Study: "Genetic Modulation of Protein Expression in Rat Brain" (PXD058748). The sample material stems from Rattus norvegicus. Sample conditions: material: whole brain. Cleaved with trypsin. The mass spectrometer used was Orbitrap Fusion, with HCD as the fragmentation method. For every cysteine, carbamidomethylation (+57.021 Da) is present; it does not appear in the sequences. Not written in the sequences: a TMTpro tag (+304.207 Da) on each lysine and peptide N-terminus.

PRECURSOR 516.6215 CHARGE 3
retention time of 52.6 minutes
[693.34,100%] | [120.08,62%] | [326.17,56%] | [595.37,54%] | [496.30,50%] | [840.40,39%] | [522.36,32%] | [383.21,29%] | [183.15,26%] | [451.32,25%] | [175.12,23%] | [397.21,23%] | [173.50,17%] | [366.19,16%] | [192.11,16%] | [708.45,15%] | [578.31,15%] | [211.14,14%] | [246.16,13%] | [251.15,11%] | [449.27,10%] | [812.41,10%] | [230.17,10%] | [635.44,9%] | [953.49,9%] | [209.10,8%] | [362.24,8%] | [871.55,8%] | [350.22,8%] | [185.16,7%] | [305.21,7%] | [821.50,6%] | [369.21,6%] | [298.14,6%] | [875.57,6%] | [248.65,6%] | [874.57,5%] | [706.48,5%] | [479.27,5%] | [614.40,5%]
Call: GSEDFLVIHAR (0.99)
Modified residues: only the fixed ones
Elemental formula: C63[13C]7H111N17[15N]2O20
Mass error: -0.1 ppm
From protein: DmX-like protein 1 (Dmxl1, A0A8I5ZU67)
Protein's organism: Rattus norvegicus
Measured neutral mass: 1546.843 Da
Residues whose order the peaks leave open: none
Annotated peaks: y1 175.12 | y2 246.16 | y3 383.21 | y3++ 192.11 | y4 496.30 | y4++ 248.65 | y5 595.37 | y6 708.45 | b1 362.24 | b2 449.27 | b3 578.31 | b4 693.34 | b5 840.40 | b6 953.49 | y3-NH3 366.19 | y4-NH3 479.27 | a5 812.41 | internal-HA 209.10 | internal-IH 251.15 | internal-VIH 350.22 | imm(F) 120.08 | intact tag 305.21